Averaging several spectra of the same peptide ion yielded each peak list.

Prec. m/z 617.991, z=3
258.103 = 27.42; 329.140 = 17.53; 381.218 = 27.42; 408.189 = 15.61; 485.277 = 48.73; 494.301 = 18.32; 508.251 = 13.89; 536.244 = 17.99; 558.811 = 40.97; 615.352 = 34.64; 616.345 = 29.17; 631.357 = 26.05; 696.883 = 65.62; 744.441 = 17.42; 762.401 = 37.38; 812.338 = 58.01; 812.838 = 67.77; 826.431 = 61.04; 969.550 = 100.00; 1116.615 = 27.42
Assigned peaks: 258.103: b3, 329.140: b4, 381.218: y3, 408.189: MYL internal, 485.277: y8++, 494.301: y4, 558.811: y9++, 615.352: y10++, 631.357: y5, 696.883: y11++, 744.441: y6, 762.401: y12++, 826.431: y14++, 969.550: y8, 1116.615: y9
Candidates:
1. AEGAMYLFPQIHLPHK - very high
Molecular formula: C87H130N22O21S | Monoisotopic mass: 1850.9502 Da

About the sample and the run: The biological source of the sample is Zea mays. The method of fragmentation was CID.